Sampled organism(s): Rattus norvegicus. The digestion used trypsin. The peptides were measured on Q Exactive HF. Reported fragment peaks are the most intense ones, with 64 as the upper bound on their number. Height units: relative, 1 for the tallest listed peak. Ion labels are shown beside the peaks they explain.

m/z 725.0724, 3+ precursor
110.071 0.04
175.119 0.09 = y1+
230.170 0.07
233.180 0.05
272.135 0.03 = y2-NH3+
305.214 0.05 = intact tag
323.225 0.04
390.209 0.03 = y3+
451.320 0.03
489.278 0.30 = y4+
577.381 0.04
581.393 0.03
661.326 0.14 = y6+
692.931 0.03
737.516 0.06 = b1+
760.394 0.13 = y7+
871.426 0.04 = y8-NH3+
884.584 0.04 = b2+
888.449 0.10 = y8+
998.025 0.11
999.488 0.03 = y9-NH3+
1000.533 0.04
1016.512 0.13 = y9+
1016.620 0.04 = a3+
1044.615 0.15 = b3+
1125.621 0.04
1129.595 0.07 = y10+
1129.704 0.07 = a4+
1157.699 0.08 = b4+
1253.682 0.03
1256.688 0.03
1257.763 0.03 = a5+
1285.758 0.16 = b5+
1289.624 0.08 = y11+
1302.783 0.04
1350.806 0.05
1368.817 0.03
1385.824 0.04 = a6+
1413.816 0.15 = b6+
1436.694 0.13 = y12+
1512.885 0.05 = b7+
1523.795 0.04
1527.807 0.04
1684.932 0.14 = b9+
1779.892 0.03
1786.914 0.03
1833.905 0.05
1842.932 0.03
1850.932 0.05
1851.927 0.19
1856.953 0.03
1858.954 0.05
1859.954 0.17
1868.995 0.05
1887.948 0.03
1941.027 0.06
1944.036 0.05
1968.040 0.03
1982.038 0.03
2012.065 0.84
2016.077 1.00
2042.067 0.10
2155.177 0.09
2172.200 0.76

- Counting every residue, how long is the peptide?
  13 residues.

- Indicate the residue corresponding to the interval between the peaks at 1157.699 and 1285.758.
  The distance between the peaks is 128.059, which fits the residue mass of glutamine (Q), 128.059.

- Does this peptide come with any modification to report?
  Reportable modification: yes; a TMTpro tag on the N-terminus, a TMTpro tag on K1 and carbamidomethylation on C3.

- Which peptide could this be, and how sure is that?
  [TMTpro]-K[TMTpro]FC[Carbamidomethyl]IQQVGDVTNR (99%)

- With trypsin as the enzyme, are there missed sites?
  Yes, 1: after K1.

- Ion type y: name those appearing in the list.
  y1, y3, y4, y6, y7, y8, y9, y10, y11 and y12.